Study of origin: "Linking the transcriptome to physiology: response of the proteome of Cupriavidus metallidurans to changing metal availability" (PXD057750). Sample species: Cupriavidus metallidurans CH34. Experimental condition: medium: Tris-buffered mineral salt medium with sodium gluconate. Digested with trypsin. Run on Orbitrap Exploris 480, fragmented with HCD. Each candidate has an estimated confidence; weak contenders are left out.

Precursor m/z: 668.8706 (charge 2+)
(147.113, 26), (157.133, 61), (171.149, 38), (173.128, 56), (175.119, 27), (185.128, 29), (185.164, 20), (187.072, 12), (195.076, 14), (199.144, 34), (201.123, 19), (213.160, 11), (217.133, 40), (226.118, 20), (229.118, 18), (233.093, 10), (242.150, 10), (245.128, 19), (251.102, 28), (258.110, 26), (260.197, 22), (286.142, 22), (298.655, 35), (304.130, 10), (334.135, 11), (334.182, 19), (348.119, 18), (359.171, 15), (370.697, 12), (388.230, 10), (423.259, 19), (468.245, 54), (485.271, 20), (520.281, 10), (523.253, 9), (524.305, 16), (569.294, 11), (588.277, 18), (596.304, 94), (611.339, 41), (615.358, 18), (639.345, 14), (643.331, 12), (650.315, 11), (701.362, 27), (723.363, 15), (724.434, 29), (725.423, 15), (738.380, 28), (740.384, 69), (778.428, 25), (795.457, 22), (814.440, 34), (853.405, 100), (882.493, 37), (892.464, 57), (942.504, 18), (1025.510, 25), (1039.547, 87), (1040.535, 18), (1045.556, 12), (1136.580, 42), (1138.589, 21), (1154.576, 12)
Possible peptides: {"VVLGDLPPGQWR": 0.90}
PTMs: none
Precursor mass error: -2.4 ppm
Bonds covered: 5 of 11
Neutral mass: 1335.727 Da
Order not fixed by the main ion series: G4-L6, P8-W11
Annotation:
  740.384 y6
  171.149 a2
  199.144 b2
  175.119 y1
  1025.510 y9
  723.363 y6-NH3
  370.697 y6(2+)
  643.331 y5